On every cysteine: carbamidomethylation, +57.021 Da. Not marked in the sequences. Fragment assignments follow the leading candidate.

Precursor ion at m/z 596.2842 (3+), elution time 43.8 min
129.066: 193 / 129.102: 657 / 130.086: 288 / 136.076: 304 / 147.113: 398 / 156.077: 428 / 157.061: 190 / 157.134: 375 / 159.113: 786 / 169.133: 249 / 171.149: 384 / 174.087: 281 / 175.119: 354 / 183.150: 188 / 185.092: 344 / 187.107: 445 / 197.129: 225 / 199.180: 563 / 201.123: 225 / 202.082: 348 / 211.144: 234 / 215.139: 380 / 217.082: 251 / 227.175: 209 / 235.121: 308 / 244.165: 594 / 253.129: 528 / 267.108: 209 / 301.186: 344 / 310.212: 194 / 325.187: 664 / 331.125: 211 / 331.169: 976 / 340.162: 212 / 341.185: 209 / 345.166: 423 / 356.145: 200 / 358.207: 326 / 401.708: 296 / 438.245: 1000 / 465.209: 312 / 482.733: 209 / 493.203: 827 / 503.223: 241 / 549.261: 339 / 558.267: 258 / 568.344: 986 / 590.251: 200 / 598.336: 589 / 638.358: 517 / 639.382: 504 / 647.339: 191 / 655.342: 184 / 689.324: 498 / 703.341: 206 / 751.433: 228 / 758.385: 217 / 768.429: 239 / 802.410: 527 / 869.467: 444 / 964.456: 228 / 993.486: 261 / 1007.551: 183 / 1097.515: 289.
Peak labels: 147.113 y1 +K | 244.165 y2 +P | 301.186 y3 +G | 438.245 y4 +H | 558.267 y9(2+) | 202.082 b2 +NS | 331.125 b3 +E | 129.102 y1-18 | 130.086 y1-17 | 1097.515 y9-18 | 549.261 y9-18(2+) | 174.087 a2
Best candidate: NSELIDPSFQW(+31.99)HGPK
Est. probability: 0.85
Other contenders: none
Modified residues: dioxidation on W11
Theoretical neutral mass: 1785.8322 Da
Mass error: -0.8 ppm

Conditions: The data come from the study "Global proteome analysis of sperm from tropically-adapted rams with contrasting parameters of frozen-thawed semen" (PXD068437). The sample was taken from Ovis aries. The sample: strain: hair sheep. Digest: trypsin. Which instrument? Q Exactive Plus.